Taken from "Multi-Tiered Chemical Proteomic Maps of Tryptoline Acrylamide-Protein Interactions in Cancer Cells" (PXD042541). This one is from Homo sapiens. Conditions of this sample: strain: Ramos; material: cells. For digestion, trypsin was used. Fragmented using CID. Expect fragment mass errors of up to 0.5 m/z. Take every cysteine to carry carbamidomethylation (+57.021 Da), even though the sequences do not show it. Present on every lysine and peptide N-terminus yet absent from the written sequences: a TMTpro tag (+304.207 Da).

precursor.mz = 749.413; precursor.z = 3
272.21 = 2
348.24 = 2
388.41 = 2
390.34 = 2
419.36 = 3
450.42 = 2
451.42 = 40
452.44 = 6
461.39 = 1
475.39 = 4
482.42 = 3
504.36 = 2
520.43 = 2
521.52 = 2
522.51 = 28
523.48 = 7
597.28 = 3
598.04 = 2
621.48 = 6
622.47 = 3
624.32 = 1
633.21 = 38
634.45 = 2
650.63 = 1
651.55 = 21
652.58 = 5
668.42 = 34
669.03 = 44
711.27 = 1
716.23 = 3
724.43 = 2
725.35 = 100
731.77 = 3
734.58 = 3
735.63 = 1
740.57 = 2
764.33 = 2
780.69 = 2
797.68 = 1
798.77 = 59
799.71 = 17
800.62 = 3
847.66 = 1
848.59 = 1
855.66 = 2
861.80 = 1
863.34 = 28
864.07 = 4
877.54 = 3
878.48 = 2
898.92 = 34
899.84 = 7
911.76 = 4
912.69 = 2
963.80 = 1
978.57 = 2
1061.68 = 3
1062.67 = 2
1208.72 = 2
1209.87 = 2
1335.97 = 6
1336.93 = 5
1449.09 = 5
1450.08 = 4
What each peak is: y1 at 451.42, y2 at 522.51, y3 at 651.55, y5 at 911.76, b2 at 475.39, b9++ at 633.21, b10 at 1335.97, b10++ at 668.42, b11 at 1449.09, b11++ at 725.35, b13++ at 863.34, b14++ at 898.92, y4 or b12++ at 798.77, y1 M+1 at 452.44, y2 M+1 at 523.48, y3 M+1 at 652.58, y5 M+1 at 912.69, b10 M+1 at 1336.93, b11 M+1 at 1450.08
Top candidate: GIPDLYDDAAIFEAK
Reliability: 99%
Elemental formula: C91[13C]14H162N18[15N]4O31
Calculated monoisotopic mass: 2245.2127 Da
Taxon: Homo sapiens
Order not fixed by the main ion series: G1-I2, P3-A9